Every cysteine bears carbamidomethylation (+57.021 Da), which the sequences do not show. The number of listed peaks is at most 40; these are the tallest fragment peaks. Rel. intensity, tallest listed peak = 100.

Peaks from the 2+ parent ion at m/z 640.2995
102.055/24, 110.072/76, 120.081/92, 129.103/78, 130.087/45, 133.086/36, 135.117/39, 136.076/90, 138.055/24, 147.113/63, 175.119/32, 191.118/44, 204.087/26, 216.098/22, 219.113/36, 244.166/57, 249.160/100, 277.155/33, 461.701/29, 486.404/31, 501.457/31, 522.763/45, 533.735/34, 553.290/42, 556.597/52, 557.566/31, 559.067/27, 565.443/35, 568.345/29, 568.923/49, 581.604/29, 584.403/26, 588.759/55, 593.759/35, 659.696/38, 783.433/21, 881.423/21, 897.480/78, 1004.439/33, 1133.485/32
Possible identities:
1) FAEEDRANAEK 90%
Modifications: none
Precursor error: +0.3 ppm
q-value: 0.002
Source protein: Heat shock 70 kDa protein, putative (Tb07.29K4.620, Q57VR7)
Residues: 525-535
Species: Trypanosoma brucei
Neutral mass: 1278.584 Da
Residues the ladder does not order: F1-A2, E3-A9
Explained peaks:
ion	m/z
Imm-E	102.055
Imm-F	120.081
y1-H2O	129.103
y1-NH3	130.087
y1	147.113
a2	191.118
b2	219.113
b9	1004.439
b10	1133.485

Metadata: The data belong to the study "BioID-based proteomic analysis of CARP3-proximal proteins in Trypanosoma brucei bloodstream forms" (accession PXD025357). Taxonomy: Trypanosoma brucei. Recorded for this sample: material: cells; time: bloodstream form. enzyme=trypsin. MS/MS acquired on Q Exactive. These are deconvoluted peaks, so an ion of higher charge, the precursor included, can appear at its 1+ m/z.